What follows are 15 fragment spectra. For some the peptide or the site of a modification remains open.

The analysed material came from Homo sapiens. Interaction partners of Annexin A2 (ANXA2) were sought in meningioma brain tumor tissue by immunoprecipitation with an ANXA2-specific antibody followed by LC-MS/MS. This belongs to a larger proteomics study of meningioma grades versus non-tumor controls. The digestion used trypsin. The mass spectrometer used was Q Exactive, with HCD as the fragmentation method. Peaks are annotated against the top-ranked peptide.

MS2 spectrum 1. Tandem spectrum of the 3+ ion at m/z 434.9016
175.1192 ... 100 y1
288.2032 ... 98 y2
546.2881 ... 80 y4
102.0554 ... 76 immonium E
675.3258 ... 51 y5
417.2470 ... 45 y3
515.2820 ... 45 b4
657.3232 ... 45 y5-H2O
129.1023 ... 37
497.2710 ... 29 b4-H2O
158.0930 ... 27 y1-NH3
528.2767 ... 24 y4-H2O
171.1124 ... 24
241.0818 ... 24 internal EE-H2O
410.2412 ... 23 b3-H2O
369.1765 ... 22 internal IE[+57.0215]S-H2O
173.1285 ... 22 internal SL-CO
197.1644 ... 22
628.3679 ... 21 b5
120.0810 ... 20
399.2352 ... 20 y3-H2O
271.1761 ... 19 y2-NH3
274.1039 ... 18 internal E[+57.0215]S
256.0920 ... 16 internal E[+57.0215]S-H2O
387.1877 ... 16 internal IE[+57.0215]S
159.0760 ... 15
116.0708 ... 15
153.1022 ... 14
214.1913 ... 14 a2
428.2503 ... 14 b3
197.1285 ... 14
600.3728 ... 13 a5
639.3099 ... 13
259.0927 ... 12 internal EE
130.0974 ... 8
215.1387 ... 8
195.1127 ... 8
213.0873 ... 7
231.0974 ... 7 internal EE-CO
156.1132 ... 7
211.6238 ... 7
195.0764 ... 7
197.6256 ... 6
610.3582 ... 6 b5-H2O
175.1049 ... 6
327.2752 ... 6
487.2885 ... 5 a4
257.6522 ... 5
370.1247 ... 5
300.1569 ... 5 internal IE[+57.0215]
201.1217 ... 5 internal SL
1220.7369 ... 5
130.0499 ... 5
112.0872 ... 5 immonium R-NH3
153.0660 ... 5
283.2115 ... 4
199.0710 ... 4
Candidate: KIE[+57.0215]SLEEEIR (low); [+57.0215]-KIESLEEEIR (very low)

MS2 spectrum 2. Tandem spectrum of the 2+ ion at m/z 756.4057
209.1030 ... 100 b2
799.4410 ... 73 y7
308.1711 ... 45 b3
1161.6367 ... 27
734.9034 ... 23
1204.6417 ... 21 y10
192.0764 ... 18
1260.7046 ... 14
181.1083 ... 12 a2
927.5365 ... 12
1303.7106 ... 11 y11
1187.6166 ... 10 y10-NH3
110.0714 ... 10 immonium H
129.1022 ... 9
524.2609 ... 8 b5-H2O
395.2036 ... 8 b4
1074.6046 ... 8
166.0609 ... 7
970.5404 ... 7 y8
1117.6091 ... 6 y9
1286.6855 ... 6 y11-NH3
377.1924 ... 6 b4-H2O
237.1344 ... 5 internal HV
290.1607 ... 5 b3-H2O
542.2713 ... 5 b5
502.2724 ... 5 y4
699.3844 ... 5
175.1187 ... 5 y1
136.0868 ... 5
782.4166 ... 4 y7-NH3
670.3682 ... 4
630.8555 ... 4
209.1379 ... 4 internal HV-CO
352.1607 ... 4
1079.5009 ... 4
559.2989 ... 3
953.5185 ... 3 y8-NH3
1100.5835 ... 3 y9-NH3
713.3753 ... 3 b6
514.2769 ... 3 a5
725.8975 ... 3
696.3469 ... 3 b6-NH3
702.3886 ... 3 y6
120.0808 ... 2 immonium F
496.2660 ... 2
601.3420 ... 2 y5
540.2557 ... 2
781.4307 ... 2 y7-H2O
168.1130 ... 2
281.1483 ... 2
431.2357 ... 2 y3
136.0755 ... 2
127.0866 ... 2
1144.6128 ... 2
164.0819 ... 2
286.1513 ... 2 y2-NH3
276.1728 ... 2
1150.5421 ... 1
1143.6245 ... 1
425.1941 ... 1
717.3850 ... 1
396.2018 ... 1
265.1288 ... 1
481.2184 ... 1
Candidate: AHVSFK[+43.0058]PTVAQQR (high)
Calculated monoisotopic mass: 1510.8005 Da | Cleavages seen: 10 of 12 | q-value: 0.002 | Protein's organism: Homo sapiens

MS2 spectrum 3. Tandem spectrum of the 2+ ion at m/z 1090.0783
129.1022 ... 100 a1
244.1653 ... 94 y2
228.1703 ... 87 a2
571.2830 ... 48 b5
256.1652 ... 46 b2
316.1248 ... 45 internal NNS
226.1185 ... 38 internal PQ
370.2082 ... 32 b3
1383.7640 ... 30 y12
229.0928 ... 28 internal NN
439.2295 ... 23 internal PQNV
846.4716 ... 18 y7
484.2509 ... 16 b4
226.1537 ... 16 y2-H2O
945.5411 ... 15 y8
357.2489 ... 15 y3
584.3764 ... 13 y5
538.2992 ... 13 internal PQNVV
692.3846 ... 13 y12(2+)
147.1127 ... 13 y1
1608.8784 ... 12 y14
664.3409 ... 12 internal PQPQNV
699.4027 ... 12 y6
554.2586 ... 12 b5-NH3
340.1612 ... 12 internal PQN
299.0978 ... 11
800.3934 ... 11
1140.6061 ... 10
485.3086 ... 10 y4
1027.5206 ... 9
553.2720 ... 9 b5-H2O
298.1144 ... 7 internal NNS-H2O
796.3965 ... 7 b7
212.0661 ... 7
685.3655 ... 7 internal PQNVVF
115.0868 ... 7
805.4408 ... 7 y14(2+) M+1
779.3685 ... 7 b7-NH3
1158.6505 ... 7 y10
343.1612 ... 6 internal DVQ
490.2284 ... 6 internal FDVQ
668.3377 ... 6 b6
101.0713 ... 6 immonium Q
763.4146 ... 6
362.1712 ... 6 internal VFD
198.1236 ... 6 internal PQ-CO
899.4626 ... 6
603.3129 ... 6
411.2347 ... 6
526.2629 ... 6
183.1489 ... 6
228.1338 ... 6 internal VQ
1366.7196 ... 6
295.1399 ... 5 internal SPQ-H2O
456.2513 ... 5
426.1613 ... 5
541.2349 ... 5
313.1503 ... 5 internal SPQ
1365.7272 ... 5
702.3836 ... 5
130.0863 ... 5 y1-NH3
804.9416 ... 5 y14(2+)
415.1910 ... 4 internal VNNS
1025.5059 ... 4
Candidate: [+57.0215]-VVNNSPQPQNVVFDVQIPK (moderate)

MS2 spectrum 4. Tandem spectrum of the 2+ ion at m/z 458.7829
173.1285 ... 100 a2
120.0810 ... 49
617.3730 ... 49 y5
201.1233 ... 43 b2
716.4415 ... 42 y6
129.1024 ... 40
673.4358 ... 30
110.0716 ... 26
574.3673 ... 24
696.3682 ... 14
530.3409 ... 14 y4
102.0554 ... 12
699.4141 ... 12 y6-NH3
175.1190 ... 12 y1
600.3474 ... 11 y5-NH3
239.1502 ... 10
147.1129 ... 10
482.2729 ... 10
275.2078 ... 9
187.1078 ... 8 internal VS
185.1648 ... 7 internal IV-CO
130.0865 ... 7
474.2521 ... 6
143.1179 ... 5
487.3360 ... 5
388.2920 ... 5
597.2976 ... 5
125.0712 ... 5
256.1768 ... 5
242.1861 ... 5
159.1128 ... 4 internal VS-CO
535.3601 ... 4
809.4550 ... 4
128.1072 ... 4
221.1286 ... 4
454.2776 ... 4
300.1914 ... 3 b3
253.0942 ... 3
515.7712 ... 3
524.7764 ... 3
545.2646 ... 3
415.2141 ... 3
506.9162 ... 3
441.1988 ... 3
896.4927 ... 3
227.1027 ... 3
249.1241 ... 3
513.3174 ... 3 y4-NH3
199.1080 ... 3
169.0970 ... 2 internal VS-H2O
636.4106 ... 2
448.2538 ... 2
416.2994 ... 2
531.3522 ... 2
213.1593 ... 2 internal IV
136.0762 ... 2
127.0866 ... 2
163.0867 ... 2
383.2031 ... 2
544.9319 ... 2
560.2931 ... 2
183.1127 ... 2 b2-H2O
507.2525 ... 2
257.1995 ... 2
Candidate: SIVSALK[+43.0058]R (high)
Calculated monoisotopic mass: 915.5502 Da | Cleavages seen: 4 of 7 | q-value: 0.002 | Protein's organism: Homo sapiens

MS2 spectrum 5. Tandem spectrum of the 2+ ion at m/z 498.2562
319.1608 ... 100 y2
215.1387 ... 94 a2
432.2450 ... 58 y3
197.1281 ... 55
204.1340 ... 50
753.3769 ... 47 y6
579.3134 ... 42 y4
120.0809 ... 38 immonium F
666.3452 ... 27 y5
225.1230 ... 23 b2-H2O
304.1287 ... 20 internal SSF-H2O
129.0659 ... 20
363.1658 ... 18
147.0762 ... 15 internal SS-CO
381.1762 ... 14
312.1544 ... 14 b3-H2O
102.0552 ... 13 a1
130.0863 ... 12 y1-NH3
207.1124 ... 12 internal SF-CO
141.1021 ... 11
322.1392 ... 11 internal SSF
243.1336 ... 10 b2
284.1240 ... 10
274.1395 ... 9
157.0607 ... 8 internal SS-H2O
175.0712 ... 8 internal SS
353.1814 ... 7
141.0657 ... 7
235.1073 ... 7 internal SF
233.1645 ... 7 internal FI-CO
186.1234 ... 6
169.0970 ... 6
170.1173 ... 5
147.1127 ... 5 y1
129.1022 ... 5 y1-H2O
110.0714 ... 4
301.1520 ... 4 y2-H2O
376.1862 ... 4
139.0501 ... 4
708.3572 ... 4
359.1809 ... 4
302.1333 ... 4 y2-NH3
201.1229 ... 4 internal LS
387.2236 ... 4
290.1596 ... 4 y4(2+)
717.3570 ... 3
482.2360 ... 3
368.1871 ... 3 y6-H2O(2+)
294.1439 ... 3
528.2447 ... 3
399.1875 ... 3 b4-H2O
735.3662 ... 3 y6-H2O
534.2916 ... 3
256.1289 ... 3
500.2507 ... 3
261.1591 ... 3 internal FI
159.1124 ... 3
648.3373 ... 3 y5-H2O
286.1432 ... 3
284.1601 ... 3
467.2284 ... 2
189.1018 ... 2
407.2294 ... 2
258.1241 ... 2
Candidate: ELSSFID[+57.0215]K (moderate)

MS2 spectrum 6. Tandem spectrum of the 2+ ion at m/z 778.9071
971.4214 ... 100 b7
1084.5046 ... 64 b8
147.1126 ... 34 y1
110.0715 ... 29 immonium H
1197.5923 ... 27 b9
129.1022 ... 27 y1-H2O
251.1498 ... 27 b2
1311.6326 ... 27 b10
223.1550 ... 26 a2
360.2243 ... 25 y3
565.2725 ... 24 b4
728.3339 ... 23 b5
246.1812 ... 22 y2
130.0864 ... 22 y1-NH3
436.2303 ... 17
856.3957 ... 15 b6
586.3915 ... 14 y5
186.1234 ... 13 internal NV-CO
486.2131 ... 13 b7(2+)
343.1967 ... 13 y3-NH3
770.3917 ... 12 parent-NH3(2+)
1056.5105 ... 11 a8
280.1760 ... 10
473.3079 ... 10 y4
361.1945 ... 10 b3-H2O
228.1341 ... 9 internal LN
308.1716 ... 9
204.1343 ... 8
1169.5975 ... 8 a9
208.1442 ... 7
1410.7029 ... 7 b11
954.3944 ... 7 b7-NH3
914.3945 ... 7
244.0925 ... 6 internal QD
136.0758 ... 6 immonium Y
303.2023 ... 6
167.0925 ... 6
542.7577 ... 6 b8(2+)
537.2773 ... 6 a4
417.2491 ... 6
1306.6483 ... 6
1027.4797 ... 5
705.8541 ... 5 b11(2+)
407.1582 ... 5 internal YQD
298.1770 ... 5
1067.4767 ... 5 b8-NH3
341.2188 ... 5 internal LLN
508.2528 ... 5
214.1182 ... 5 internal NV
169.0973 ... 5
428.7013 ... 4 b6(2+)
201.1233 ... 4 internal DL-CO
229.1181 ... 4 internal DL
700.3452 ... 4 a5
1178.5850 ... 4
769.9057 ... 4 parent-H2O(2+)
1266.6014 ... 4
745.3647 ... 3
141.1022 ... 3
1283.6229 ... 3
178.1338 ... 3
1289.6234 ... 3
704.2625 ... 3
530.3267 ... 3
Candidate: HLQE[+57.0215]YQDLLNVK (moderate)

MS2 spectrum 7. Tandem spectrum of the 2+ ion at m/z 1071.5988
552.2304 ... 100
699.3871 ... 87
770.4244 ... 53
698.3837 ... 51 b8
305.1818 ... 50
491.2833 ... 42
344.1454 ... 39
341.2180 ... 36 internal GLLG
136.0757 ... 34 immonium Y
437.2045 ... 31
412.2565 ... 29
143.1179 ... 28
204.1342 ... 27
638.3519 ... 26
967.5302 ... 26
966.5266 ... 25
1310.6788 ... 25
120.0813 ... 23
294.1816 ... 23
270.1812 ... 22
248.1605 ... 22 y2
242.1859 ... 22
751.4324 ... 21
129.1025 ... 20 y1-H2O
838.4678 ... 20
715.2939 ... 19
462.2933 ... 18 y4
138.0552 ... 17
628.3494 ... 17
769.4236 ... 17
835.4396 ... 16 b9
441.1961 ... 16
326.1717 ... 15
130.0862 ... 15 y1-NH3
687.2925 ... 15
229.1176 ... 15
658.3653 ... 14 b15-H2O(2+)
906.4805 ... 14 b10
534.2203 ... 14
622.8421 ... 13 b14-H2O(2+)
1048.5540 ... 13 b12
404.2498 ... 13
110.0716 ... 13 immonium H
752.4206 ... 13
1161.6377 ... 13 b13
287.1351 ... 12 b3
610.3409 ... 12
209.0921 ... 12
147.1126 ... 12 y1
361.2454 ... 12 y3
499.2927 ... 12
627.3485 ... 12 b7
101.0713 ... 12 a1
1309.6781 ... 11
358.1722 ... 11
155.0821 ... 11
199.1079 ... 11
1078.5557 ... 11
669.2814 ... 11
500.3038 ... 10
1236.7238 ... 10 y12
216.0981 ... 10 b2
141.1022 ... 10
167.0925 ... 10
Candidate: [+57.0215]-ASAGLLGAHAAAITAYALTLTK (moderate)

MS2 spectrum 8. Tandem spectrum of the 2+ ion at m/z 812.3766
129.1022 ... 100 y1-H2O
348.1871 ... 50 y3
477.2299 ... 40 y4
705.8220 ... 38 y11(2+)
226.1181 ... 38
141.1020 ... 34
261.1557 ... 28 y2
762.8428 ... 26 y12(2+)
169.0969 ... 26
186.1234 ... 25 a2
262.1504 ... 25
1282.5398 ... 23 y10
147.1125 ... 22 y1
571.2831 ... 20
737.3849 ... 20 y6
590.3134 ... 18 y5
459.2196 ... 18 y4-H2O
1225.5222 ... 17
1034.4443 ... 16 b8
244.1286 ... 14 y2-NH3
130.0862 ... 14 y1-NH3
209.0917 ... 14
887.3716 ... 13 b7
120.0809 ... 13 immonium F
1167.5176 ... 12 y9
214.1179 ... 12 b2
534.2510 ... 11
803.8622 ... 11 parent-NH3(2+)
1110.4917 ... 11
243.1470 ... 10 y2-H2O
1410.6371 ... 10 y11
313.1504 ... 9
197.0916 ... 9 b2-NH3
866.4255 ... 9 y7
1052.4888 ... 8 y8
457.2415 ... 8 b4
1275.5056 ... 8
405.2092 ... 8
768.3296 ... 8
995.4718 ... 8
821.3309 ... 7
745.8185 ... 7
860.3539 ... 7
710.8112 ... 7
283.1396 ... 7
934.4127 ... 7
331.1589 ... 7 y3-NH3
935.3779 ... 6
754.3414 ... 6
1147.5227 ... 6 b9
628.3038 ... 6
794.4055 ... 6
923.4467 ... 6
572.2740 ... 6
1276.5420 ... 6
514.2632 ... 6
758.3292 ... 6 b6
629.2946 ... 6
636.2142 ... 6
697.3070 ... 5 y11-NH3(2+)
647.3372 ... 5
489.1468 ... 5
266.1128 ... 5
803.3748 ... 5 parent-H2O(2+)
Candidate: VNKDDE[+57.0215]EFIESNK (very low); VNKDD[+57.0215]EEFIESNK (very low); VNKD[+57.0215]DEEFIESNK (very low); VNK[+57.0215]DDEEFIESNK (very low)

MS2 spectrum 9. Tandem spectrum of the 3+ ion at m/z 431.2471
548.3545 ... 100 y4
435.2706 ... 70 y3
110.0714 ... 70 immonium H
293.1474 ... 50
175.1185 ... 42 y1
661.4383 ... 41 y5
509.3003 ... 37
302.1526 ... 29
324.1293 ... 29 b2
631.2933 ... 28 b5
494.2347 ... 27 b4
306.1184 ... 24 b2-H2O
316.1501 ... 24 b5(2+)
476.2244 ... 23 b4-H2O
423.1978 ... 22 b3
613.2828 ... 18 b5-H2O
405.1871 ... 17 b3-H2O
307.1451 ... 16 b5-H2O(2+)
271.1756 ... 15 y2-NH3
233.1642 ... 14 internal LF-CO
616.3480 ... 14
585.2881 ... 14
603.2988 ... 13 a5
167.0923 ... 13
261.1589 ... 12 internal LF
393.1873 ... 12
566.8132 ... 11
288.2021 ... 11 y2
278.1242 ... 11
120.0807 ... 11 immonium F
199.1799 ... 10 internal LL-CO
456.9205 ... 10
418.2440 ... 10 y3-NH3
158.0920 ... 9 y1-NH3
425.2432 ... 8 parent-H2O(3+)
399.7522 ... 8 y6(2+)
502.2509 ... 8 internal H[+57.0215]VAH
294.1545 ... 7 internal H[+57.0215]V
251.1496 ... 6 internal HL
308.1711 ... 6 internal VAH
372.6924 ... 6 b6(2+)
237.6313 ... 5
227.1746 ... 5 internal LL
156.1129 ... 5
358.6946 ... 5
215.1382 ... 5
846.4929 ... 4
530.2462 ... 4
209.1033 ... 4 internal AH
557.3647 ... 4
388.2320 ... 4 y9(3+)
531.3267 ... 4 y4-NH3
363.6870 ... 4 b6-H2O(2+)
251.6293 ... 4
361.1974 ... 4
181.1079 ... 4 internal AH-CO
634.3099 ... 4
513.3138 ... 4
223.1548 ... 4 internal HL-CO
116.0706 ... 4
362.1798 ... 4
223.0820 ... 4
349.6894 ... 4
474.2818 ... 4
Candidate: EH[+57.0215]VAHLLFLR (low); [+57.0215]-EHVAHLLFLR (very low); E[+57.0215]HVAHLLFLR (very low)

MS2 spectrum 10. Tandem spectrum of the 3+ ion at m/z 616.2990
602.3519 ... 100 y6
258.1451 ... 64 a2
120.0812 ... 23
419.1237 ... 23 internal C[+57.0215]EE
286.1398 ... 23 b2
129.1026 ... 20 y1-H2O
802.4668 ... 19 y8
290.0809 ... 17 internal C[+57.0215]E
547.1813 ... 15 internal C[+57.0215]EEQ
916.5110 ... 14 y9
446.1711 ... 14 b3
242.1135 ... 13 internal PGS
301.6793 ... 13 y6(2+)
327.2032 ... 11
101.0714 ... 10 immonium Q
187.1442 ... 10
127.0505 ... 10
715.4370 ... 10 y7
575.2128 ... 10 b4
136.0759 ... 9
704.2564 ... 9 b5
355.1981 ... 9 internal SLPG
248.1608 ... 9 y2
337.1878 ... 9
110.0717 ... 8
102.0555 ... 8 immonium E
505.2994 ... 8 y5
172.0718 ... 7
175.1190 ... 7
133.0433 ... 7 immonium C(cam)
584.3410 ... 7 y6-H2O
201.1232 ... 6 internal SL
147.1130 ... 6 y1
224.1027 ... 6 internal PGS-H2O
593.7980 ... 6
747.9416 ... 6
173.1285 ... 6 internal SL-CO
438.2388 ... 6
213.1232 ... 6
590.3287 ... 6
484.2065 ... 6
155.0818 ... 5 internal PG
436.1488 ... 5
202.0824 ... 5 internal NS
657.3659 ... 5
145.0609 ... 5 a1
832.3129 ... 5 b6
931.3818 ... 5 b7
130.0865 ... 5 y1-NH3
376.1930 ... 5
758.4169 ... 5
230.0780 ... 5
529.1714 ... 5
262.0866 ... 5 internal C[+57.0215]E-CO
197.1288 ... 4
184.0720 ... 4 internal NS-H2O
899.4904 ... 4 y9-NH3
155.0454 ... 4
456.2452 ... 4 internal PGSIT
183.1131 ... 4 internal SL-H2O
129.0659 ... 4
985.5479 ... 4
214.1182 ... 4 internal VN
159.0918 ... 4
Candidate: [+57.0215]-DIC[+57.0215]EEQVNSLPGSITK (low); D[+57.0215]IC[+57.0215]EEQVNSLPGSITK (very low)

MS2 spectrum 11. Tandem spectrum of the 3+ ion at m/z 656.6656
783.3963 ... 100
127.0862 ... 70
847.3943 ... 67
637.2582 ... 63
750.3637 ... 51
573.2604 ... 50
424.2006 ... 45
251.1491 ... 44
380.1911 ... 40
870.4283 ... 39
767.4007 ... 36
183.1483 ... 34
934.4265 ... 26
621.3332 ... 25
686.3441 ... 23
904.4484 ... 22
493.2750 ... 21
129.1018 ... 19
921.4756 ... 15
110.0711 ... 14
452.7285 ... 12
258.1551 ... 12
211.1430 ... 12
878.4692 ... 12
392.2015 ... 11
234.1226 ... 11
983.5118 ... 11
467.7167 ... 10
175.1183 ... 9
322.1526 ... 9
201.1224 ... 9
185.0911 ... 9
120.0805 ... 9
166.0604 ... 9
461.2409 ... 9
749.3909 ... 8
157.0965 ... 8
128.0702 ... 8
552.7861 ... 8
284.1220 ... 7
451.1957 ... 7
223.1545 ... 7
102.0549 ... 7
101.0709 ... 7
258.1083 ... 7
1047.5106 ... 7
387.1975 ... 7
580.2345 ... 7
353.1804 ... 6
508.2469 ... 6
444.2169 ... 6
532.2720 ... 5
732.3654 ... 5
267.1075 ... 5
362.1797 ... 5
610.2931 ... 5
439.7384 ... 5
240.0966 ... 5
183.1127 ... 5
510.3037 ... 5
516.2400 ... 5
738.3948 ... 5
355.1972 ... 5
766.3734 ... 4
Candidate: not identified

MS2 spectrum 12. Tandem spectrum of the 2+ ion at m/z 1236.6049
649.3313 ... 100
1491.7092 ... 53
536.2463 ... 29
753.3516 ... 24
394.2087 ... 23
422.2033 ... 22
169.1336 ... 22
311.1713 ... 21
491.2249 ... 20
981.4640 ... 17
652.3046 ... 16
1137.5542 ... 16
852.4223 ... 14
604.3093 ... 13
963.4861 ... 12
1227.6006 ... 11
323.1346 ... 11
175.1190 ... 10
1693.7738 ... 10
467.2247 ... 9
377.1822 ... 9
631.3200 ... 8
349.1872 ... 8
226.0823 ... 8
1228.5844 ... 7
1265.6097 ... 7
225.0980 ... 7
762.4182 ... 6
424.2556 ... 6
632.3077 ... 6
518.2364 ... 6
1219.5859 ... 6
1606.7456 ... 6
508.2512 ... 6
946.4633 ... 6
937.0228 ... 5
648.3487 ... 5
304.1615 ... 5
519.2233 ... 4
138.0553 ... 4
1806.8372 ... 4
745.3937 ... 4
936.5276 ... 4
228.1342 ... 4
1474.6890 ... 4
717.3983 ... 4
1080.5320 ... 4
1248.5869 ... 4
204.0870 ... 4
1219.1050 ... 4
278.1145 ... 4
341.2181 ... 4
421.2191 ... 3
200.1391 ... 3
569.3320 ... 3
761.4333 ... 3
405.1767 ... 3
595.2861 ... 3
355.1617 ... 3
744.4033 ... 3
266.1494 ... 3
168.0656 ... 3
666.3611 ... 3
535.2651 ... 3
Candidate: unknown

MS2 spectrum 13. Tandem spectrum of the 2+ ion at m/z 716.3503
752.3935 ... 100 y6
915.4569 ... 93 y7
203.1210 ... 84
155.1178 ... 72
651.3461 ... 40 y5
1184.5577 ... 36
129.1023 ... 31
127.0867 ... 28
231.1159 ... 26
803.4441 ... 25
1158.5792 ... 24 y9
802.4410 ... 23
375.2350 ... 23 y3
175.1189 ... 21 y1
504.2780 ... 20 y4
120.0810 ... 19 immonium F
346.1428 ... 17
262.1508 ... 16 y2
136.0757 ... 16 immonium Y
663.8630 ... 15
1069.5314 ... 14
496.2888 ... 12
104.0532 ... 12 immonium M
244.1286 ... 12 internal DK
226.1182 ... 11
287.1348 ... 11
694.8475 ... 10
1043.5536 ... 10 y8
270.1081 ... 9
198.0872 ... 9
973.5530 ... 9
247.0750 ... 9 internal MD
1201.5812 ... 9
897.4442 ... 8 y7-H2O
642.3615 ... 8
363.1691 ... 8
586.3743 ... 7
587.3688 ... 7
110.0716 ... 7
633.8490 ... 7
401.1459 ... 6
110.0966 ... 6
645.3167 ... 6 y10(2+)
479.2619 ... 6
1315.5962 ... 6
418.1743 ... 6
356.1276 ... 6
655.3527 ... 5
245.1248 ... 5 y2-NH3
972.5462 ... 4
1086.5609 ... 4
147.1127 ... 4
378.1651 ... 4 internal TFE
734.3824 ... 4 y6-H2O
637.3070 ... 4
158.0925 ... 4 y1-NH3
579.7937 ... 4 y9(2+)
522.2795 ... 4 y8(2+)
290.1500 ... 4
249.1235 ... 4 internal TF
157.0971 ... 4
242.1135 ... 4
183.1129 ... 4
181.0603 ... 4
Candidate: [+43.0058]-VMDKYTFELSR (low); VMDK[+43.0058]YTFELSR (low)
Protein's organism: Homo sapiens

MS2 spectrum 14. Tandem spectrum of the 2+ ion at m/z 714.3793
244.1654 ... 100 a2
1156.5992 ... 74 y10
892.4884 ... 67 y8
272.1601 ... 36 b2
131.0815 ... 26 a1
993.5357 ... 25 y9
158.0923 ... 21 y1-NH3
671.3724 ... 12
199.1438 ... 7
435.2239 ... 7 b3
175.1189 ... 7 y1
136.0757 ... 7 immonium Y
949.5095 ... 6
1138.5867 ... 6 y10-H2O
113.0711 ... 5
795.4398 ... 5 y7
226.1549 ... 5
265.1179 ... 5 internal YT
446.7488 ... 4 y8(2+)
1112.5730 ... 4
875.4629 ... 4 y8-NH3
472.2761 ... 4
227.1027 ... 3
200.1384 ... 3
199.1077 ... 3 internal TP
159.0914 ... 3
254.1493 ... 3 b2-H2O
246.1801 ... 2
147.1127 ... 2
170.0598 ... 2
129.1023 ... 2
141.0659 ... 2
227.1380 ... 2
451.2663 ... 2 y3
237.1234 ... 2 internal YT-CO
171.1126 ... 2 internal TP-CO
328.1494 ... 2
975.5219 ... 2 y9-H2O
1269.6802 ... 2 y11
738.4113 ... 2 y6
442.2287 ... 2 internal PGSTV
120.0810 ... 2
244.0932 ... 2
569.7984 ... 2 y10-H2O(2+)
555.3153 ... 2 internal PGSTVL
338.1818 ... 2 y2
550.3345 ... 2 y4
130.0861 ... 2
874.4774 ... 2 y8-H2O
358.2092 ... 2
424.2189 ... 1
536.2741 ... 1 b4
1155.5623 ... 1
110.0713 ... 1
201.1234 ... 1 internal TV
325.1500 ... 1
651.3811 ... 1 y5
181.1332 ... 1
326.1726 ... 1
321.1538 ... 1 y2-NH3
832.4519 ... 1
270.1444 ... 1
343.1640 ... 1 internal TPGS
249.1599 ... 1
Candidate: [+57.0215]-TIYTPGSTVLYR (moderate)

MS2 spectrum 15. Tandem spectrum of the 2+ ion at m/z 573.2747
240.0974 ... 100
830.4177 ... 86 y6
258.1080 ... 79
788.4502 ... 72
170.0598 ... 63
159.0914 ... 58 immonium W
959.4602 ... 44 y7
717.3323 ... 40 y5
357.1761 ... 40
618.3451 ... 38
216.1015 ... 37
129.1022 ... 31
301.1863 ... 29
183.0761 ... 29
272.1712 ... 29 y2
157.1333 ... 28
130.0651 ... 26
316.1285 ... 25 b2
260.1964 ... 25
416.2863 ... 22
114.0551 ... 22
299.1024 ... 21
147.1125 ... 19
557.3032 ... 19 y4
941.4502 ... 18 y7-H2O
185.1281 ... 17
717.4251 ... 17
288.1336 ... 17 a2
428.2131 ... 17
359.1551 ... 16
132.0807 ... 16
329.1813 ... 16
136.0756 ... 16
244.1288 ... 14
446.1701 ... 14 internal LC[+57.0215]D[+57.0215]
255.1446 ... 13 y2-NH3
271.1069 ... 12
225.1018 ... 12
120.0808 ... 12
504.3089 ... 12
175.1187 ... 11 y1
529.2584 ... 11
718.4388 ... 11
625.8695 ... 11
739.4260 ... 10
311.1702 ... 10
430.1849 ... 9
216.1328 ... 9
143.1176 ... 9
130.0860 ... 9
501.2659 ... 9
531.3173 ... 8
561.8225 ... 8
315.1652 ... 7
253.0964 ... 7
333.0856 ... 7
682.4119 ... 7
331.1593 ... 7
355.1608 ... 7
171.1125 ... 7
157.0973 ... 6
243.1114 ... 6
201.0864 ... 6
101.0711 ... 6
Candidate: WELC[+57.0215]D[+57.0215]IPR (moderate)